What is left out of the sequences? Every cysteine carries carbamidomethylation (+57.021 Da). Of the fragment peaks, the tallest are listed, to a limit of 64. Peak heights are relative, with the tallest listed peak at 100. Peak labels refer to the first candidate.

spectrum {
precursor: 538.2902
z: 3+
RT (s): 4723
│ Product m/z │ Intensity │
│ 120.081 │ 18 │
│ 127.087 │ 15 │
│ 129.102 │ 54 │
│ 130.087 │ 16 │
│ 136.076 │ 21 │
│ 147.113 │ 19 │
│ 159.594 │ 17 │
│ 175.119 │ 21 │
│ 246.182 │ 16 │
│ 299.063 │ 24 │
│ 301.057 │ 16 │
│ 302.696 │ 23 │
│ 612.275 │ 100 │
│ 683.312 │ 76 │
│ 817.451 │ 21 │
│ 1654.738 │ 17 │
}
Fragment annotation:
147.113 → y1
246.182 → y2
612.275 → b6
683.312 → b7
129.102 → y1-18
130.087 → y1-17
Best hit: AGRPDDAIDTLIEVK
Assignment confidence: 90%
Modified residues: none
Chemical formula: C69H117N19O25
Mass error: +1.2 ppm
Backbone bonds with an ion: 4 of 14
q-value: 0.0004

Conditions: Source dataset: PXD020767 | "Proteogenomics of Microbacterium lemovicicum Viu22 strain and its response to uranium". Material from Microbacterium sp. LEw-1055 was analysed. Conditions of this sample: strain: Viu22. Digestion enzyme: trypsin. The mass spectrometer was Q Exactive HF.